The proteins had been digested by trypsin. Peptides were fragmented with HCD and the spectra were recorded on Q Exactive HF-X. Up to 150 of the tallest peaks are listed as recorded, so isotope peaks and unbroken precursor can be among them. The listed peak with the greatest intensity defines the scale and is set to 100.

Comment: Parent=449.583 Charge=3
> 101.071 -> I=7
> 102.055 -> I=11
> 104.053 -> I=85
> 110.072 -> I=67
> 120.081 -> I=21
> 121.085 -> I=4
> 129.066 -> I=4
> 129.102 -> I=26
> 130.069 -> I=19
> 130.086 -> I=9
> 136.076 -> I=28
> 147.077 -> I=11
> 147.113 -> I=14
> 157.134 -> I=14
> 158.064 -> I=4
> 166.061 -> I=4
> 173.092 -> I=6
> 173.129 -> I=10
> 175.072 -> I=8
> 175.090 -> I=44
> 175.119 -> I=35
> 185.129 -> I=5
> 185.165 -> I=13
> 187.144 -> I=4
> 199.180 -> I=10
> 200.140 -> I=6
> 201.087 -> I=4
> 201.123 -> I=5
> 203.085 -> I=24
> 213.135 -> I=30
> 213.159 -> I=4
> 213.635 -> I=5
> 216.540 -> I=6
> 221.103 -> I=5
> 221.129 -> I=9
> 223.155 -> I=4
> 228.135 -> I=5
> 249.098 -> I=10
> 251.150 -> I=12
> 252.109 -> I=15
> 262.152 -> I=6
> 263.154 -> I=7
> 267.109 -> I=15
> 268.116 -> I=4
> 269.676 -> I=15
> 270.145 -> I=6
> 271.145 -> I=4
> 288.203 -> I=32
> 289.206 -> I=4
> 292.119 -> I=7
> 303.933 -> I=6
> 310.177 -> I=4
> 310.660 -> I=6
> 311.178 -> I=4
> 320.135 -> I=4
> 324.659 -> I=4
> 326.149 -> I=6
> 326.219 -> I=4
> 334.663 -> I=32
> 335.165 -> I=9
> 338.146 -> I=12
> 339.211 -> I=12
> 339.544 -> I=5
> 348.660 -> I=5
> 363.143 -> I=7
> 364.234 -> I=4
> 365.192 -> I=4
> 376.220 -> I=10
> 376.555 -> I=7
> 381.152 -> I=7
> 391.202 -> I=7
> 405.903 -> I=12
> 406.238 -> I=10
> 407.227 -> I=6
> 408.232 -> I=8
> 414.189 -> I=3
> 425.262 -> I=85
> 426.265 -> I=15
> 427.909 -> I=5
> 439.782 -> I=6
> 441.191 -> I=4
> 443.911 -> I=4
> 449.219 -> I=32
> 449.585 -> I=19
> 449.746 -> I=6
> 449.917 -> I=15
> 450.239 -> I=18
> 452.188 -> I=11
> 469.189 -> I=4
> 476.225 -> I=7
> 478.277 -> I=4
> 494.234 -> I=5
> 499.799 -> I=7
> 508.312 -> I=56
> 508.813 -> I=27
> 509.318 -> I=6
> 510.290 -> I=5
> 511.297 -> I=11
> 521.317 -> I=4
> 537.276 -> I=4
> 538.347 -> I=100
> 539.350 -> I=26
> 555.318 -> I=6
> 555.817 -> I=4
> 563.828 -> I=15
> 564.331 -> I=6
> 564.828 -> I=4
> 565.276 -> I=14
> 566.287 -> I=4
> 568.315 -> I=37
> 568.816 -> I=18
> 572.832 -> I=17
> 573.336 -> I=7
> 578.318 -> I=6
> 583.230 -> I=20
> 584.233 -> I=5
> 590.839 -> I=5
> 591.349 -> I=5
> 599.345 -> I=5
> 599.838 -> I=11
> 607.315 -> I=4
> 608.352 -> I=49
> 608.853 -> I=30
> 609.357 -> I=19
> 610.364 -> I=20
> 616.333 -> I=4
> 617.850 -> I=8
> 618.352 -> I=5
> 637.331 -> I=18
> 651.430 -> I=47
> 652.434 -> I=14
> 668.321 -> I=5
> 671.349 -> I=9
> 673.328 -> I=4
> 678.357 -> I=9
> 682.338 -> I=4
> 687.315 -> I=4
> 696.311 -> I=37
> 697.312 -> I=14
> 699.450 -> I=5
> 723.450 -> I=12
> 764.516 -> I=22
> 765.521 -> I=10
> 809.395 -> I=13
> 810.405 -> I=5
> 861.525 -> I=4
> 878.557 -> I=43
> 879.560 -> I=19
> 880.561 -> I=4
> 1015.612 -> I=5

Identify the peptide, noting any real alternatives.
1) MAEHNLLLHLR [0.99]

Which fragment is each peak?
ion	m/z
y1	175.12
y2	288.20
y3	425.26
y3^2	213.14
y4	538.35
y4^2	269.68
y5	651.43
y5^2	326.22
y6	764.52
y7	878.56
y7^2	439.78
y8	1015.61
y8^2	508.31
y8^3	339.21
y9^2	572.83
y10^2	608.35
y10^3	405.90
b2	203.09
b4	469.19
b5	583.23
b5^2	292.12
b6	696.31
b6^2	348.66
b7	809.40
y3-17	408.23
y4-17	521.32
y7-17	861.53
y8-17^2	499.80
y9-18^2	563.83
y10-18^2	599.35
y10-17^2	599.84
a2	175.09
a4	441.19
a6	668.32
parent-17^3	443.91
parent^3	449.59
int. AE-28	173.09
int. NL-28	200.14
int. AE	201.09
int. LH-28	223.16
int. NL	228.14
int. EH-18	249.10
int. LH	251.15
int. HN	252.11
int. EH	267.11
int. AEH-18	320.14
int. AEH	338.15
int. EHN-18	363.14
int. LLH	364.23
int. HNL	365.19
int. EHN	381.15
int. AEHN	452.19
int. HNLL	478.28
int. EHNL	494.23
imm. E	102.06
imm. M	104.05
imm. H	110.07
y3^2+i	213.64
y2+i	289.21
y8^3+i	339.54
y10^3+i	406.24
y3+i	426.27
parent^3+i	449.92
y8^2+i	508.81
y8^2+2i	509.32
y4+i	539.35
y9-18^2+i	564.33
y9-18^2+2i	564.83
y9^2+i	573.34
b5+i	584.23
y10^2+i	608.85
y10^2+2i	609.36
y5+i	652.43
b6+i	697.31
y6+i	765.52
b7+i	810.41
y7+i	879.56
y7+2i	880.56